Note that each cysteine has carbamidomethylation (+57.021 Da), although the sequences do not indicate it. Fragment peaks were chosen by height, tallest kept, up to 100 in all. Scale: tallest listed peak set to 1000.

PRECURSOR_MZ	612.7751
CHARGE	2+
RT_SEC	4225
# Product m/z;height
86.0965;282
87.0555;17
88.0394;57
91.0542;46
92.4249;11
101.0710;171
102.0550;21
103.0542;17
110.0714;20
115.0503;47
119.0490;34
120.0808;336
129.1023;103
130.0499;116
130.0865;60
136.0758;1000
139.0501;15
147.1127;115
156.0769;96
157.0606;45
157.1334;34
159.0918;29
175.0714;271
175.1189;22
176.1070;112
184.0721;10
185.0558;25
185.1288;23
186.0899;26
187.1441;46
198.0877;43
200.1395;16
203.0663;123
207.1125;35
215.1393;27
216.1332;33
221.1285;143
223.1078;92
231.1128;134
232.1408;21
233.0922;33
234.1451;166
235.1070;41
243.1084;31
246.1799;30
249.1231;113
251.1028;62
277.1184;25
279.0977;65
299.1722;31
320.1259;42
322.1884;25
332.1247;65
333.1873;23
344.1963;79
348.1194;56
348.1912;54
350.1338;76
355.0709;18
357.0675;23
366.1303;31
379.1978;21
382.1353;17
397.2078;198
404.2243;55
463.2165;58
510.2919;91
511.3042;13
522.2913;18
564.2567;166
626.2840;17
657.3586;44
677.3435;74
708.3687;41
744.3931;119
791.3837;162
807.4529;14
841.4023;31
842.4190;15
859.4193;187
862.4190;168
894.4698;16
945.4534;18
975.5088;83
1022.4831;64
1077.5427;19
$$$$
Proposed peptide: DSYDSFLYSK, 99%
Chemical formula: C56H77N11O20; Calculated monoisotopic mass: 1223.5346 Da; Explained intensity: 60%; Backbone bonds with an ion: 8 of 9; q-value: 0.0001; Source protein: Bifunctional DNA-directed RNA polymerase subunit beta-beta' (rpoBC, O25806); Order not shown by the fragments: D1-S2
What each peak is:
m/z 86.0965: imm. L/I
m/z 88.0394: a1
m/z 120.0808: imm. F
m/z 129.1023: y1-18
m/z 130.0865: y1-17
m/z 136.0758: imm. Y
m/z 147.1127: y1
m/z 175.0714: a2
m/z 185.0558: b2-18
m/z 203.0663: b2
m/z 207.1125: internal-SF-28
m/z 216.1332: y2-18
m/z 223.1078: internal-SY-28
m/z 233.0922: internal-SY-18
m/z 234.1451: y2
m/z 235.1070: internal-SF
m/z 251.1028: internal-SY
m/z 279.0977: internal-YD
m/z 332.1247: internal-DSF-18
m/z 348.1194: b3-18
m/z 348.1912: internal-SFL
m/z 350.1338: internal-DSF
m/z 366.1303: b3
m/z 379.1978: y3-18
m/z 397.2078: y3
m/z 463.2165: internal-DSFL
m/z 510.2919: y4
m/z 657.3586: y5
m/z 744.3931: y6
m/z 841.4023: y7-18
m/z 859.4193: y7
m/z 1022.4831: y8

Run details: Sample details: organism: Helicobacter pylori. Protein digestion was performed with trypsin.